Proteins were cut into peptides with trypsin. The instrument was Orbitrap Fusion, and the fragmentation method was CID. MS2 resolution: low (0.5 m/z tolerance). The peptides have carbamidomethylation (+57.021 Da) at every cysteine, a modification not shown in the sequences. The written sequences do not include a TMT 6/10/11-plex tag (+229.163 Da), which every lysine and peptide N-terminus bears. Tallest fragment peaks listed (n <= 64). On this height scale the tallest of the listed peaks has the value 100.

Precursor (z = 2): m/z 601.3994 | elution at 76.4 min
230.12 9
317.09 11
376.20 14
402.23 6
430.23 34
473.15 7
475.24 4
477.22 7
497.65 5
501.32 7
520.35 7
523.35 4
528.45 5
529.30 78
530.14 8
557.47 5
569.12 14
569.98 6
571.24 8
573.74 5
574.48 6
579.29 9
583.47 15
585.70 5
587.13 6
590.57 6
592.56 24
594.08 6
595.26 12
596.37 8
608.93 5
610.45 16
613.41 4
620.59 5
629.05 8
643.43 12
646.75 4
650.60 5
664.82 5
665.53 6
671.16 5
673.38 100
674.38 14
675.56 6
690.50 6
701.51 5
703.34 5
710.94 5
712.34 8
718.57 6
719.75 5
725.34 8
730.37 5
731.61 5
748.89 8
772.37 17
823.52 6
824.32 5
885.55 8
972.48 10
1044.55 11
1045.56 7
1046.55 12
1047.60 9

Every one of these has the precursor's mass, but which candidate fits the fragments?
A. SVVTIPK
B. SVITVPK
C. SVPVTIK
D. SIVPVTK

Option D. b and y ions that find a matching peak: 4 for A, 6 for B, 4 for C and 9 for D.

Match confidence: 85%
Alternative assignments: TVVPVTK, 10%
Ion assignments for the first candidate: y1 = 376.20, y2 = 477.22, y4 = 673.38, y5 = 772.37, y6 = 885.55, b1 = 317.09, b2 = 430.23, b3 = 529.30, b5 = 725.34, a2 = 402.23, a3 = 501.32, parent-H2O++ = 592.56, b3 iso1 = 530.14, y4 iso1 = 674.38